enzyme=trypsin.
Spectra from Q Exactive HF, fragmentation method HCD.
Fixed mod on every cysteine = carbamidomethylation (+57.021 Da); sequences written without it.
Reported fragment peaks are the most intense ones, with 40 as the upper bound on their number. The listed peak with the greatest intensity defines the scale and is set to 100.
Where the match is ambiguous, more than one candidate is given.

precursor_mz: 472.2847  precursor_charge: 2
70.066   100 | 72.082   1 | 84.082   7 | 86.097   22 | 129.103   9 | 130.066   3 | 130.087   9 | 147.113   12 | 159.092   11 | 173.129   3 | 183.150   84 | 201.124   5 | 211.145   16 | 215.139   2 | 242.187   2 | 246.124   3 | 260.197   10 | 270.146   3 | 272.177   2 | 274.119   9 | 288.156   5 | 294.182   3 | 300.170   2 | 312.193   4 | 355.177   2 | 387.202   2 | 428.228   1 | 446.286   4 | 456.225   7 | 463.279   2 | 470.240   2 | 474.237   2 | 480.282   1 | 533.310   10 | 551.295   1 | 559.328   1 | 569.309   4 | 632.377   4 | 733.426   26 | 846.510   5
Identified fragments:
70.066 → P immonium
72.082 → V immonium
84.082 → K-NH3 immonium
86.097 → L/I immonium
129.103 → y1-H2O
130.087 → y1-NH3
147.113 → y1
159.092 → W immonium
173.129 → internal TV-CO
183.150 → a2
201.124 → internal TV
211.145 → b2
215.139 → internal IT
242.187 → y2-H2O
246.124 → internal SW-CO
260.197 → y2
270.146 → internal TVS-H2O
272.177 → internal WL-CO
274.119 → internal SW
288.156 → internal TVS
294.182 → b3-H2O
300.170 → internal WL
312.193 → b3
387.202 → internal SWL
463.279 → prec-H2O 2+
474.237 → internal TVSW
480.282 → b5-H2O
533.310 → y4
632.377 → y5
733.426 → y6
846.510 → y7
Candidate: PITVSWLK
Estimated confidence: 0.99
Other possibilities: none
Modifications: none; Molecular formula: C46H74N10O11; Monoisotopic mass: 942.5539 Da; Intensity explained: 94%; Backbone bonds with an ion: 6 of 7; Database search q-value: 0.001; Precursor neutral mass: 942.555 Da; Order not fixed by the main ion series: S5-W6